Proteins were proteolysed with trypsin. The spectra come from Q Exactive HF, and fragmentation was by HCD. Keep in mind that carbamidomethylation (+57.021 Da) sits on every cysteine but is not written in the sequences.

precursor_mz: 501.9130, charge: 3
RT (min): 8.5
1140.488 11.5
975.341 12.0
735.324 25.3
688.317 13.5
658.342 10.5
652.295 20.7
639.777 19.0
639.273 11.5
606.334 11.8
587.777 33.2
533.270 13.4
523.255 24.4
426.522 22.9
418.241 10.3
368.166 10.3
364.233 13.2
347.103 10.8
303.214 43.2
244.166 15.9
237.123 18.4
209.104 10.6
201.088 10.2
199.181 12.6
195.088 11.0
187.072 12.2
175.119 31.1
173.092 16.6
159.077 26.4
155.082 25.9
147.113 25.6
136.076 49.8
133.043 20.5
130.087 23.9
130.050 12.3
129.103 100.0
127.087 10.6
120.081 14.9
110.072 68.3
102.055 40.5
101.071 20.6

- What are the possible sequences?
  IIHGQGYSDDDKR
Certainty: near certain

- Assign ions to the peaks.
  immonium H 110.072, immonium Y 136.076, y2 303.214, y1 175.119, y6 735.324, y11³⁺ 426.522, immonium Q 101.071, y4 533.270, b3 364.233, a2 199.181, b6 606.334, y10 1140.488, y11²⁺ 639.273, y6²⁺ 368.166, y3 418.241